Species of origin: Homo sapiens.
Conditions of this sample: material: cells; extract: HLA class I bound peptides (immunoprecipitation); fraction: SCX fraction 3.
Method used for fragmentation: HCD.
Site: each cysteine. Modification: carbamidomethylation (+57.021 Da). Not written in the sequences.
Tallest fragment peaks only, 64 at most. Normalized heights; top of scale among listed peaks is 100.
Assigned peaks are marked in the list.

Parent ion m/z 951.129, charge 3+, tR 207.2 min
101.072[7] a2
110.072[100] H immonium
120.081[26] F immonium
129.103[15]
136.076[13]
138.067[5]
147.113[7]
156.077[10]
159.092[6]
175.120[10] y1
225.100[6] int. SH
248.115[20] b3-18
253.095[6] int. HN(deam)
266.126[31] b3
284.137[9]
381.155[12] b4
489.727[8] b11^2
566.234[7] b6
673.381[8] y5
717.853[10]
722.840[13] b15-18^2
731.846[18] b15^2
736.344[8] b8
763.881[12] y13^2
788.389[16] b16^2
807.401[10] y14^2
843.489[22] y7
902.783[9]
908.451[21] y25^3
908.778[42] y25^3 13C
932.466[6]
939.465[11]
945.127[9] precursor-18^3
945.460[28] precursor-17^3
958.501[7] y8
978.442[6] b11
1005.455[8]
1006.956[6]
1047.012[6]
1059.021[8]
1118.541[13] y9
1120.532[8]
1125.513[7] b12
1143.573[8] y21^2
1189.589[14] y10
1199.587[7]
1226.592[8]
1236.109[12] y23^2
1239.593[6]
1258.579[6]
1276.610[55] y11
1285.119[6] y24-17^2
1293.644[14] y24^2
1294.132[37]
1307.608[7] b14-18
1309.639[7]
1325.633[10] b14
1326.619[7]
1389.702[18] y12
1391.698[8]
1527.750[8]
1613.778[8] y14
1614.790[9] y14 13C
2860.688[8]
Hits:
* GAHN(deam)GQGLGNAFLSHISACDGIFHLTR, probability 99%
Explained intensity: 73%
Organism: Homo sapiens
Precursor neutral mass: 2850.365 Da